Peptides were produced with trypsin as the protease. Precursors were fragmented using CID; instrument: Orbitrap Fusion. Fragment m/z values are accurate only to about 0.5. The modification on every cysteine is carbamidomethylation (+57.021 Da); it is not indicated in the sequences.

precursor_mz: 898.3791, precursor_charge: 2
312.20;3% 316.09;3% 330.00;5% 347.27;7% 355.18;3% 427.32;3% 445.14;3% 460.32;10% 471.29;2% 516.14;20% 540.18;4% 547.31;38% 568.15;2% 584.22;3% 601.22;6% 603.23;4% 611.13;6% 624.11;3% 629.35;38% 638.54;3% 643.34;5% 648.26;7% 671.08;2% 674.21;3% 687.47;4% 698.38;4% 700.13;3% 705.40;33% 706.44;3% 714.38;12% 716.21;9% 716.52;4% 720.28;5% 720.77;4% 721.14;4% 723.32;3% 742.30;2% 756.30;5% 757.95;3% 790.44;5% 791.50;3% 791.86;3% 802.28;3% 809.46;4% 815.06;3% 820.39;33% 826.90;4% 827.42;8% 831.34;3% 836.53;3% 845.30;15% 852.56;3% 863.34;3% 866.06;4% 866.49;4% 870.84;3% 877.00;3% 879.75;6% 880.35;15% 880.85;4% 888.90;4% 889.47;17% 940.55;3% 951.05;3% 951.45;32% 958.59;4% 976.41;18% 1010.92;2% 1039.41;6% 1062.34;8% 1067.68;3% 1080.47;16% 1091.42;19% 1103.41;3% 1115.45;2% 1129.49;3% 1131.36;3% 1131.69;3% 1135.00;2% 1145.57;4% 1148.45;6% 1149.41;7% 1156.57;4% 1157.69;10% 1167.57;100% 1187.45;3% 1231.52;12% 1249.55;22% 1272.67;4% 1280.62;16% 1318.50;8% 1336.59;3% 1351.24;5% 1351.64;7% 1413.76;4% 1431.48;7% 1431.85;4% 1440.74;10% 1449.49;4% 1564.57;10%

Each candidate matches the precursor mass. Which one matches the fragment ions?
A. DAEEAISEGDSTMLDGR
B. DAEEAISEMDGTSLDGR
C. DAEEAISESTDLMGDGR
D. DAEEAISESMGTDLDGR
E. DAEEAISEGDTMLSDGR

It's B: DAEEAISEMDGTSLDGR.

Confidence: 99%
Assigned peaks: 316.09 is b3; 347.27 is y3; 445.14 is b4; 460.32 is y4; 516.14 is b5; 547.31 is y5; 584.22 is y11^2; 601.22 is a6; 629.35 is b6; 648.26 is y6; 698.38 is b7-18; 705.40 is y7; 706.44 is y7 iso1; 716.21 is b7; 820.39 is y8; 827.42 is b8-18; 845.30 is b8; 889.47 is p-18^2; 951.45 is y9; 976.41 is b9; 1080.47 is y10; 1091.42 is b10; 1148.45 is b11; 1149.41 is y11-18; 1167.57 is y11; 1231.52 is b12-18; 1249.55 is b12; 1280.62 is y12; 1318.50 is b13-18; 1336.59 is b13; 1351.64 is y13; 1564.57 is b15